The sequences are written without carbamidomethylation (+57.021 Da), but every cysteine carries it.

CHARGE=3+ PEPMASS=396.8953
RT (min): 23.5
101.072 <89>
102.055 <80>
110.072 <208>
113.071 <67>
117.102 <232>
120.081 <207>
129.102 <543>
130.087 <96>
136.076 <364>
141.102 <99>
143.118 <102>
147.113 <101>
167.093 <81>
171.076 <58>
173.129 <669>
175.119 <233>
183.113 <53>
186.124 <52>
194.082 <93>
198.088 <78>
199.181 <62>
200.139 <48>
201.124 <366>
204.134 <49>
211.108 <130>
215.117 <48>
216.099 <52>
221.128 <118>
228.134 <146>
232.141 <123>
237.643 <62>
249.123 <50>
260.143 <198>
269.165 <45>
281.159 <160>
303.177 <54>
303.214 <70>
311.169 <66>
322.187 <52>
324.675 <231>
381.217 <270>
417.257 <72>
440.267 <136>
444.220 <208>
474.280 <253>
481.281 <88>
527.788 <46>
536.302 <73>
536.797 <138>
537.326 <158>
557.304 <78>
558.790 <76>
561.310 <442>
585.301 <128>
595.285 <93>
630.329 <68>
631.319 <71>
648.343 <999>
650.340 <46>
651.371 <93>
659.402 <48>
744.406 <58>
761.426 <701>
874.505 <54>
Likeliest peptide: KGEIIVSWTR
Est. probability: 85%
Lower-ranked matches: KGEIISVWTR, probability 5%
Modifications: none | Monoisotopic mass: 1187.6663 Da | Error: -1.8 ppm | Share of listed intensity explained: 28% | Bonds covered: 5 of 9 | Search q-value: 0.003 | From protein: CASP8-associated protein 2 (CASP8AP2, A0A3Q2GVI4) | Location: 2053-2062 | Neutral mass: 1187.664 Da | Order not fixed by the main ion series: K1-G2, V6-T9
Fragment assignments, assuming the first: immonium E 102.055, y1 175.119, b2 186.124, y5(2+) 324.675, y6(2+) 381.217, y5-18 630.329, y5-17 631.319, y5 648.343, y6-17 744.406, y6 761.426, y7 874.505

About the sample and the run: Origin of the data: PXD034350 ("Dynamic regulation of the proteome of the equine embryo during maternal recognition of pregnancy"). The specimen is from Equus caballus. Proteins were proteolysed with trypsin. Instrument: Q Exactive HF, HCD.